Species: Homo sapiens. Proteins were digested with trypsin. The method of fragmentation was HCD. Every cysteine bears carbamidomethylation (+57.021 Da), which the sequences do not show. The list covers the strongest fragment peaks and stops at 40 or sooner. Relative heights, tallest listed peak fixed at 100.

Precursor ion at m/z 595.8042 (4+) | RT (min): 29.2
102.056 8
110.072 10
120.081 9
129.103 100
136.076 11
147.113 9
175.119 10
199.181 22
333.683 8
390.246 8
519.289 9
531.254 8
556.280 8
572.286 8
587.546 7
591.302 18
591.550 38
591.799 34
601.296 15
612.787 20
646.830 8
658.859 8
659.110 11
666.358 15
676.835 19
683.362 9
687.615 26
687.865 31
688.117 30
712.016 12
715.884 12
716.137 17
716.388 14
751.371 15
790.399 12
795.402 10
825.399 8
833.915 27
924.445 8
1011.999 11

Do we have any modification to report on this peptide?
No, there is none to report.

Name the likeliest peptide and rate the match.
KTQDQISNIKYHEEFEKSR, probability 0.99

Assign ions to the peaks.
| m/z | ion |
|---|---|
| 102.056 | imm. E |
| 110.072 | imm. H |
| 120.081 | imm. F |
| 136.076 | imm. Y |
| 175.119 | y1 |
| 333.683 | y5^2+ |
| 390.246 | y3 |
| 519.289 | y4 |
| 531.254 | y8^2+ |
| 556.280 | y13^3+ |
| 572.286 | b14^3+ |
| 591.302 | parent-18^4+ |
| 591.550 | parent-17^4+ |
| 591.799 | parent-17^4+ isotope |
| 601.296 | b5 |
| 612.787 | y9^2+ |
| 666.358 | y5 |
| 676.835 | y10^2+ |
| 751.371 | y18^3+ |
| 790.399 | y12^2+ |
| 795.402 | y6 |
| 825.399 | y13-17^2+ |
| 833.915 | y13^2+ |
| 924.445 | y7 |
| 1011.999 | y16^2+ |

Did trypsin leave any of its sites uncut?
Cleavage was missed after K1, K10 and K17, for a total of 3.